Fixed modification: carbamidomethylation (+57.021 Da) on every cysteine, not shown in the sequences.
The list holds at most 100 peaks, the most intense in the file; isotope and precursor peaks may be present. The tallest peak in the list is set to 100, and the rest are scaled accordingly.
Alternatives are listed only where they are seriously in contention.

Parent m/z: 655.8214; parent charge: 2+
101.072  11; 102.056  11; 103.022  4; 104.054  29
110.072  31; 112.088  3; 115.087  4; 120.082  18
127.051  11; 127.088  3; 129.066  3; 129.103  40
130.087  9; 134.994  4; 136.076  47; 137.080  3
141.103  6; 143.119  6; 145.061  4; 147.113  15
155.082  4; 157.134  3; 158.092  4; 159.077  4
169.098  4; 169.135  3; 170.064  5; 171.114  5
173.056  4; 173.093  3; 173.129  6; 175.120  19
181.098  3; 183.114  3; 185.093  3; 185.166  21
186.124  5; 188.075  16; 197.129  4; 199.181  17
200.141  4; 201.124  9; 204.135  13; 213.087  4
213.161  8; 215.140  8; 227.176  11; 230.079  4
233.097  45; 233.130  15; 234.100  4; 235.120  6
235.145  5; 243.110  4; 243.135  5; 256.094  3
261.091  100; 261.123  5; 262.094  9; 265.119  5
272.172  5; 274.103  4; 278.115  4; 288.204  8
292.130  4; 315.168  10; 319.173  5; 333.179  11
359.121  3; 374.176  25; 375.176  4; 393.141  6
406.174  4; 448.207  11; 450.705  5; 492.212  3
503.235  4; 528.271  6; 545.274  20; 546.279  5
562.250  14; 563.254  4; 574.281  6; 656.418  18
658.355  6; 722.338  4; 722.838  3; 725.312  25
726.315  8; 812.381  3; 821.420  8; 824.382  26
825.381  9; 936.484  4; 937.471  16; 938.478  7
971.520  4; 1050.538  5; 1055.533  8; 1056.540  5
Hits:
  MEIIVYNDEGK, 99%
Elemental formula: C57H91N13O20S; Calculated monoisotopic mass: 1309.6224 Da; Backbone bonds with an ion: 9 of 10; Source protein: Large ribosomal subunit protein uL4 (rplD, Q1Q137); Precursor neutral mass: 1309.628 Da; Stretches of unproven order: M1-E2
Peak identities:
- imm E, 102.056
- imm M, 104.054
- y_1-H2O, 129.103
- y_1-NH3, 130.087
- imm Y, 136.076
- imm Y 13C, 137.080
- y_1, 147.113
- int IV-CO, 185.166
- y_2-H2O, 186.124
- int II-CO, 199.181
- y_2, 204.135
- int IV, 213.161
- int EI-CO, 215.140
- int II, 227.176
- int ND, 230.079
- a_2, 233.097
- a_2 13C, 234.100
- int EI, 243.135
- b_2, 261.091
- b_2 13C, 262.094
- int YN, 278.115
- y_3-H2O, 315.168
- y_3, 333.179
- int NDE, 359.121
- b_3, 374.176
- b_3 13C, 375.176
- int YND, 393.141
- y_4, 448.207
- int VYND, 492.212
- y_5, 562.250
- y_5 13C, 563.254
- y_6, 725.312
- y_6 13C, 726.315
- y_7, 824.382
- y_7 13C, 825.381
- y_8, 937.471
- y_8 13C, 938.478

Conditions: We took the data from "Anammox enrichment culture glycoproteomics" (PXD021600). Organisms in this study: Candidatus Kuenenia stuttgartensis and Candidatus Brocadia sapporoensis. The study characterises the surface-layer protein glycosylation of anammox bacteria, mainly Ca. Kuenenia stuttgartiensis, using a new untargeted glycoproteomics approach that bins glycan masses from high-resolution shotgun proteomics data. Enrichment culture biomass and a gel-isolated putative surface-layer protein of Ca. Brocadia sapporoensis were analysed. Proteins were digested with trypsin. The peptide ions were fragmented by HCD; the mass spectrometer was Q Exactive.